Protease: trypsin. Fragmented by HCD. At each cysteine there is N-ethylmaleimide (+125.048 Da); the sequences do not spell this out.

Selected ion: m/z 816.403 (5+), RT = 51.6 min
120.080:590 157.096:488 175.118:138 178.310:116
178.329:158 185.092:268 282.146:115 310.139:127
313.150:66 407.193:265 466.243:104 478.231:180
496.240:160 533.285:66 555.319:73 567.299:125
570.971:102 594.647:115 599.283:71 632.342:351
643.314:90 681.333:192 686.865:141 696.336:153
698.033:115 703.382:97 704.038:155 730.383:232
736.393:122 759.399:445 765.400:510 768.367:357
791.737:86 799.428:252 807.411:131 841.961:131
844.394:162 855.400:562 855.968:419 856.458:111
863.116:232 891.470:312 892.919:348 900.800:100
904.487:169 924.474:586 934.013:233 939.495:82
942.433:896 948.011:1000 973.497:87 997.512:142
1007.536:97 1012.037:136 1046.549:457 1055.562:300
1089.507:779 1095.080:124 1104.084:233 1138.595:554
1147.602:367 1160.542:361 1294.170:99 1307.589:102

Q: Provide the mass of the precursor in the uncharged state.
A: The expression (m/z − 1.00728) × 5 evaluates to 4076.979 Da.

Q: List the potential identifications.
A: {"SPPPLQHPRPQHPPSQIPSQSPPPDAFAFSSSNTYQR": 0.99}

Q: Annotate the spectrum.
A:
120.080 → immonium F
157.096 → a2
175.118 → y1
185.092 → b2
282.146 → b3
310.139 → internal-PPD
313.150 → internal-PSQ
407.193 → internal-PPPD
466.243 → y3
478.231 → internal-PPPDA
567.299 → y4
594.647 → b16+++
599.283 → internal-PPDAFA
632.342 → b17+++
681.333 → y5
686.865 → b12++
736.393 → b20+++
765.400 → b21+++
768.367 → y6
844.394 → y15++
855.400 → y7
891.470 → b16++
892.919 → y16++
900.800 → b25+++
924.474 → b26+++
939.495 → b17-NH3++
942.433 → y8
948.011 → b17++
973.497 → b27+++
1089.507 → y9
1095.080 → b20-H2O++
1104.084 → b20++
1138.595 → b21-H2O++
1147.602 → b21++
1160.542 → y10

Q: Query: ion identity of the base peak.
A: Peak m/z 948.011 -> b17++: the first 17 residues (SPPPLQHPRPQHPPSQI), charge 2+.

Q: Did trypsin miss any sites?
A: It has none.

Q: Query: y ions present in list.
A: y1, y3, y4, y5, y6, y7, y8, y9, y10, y15 and y16.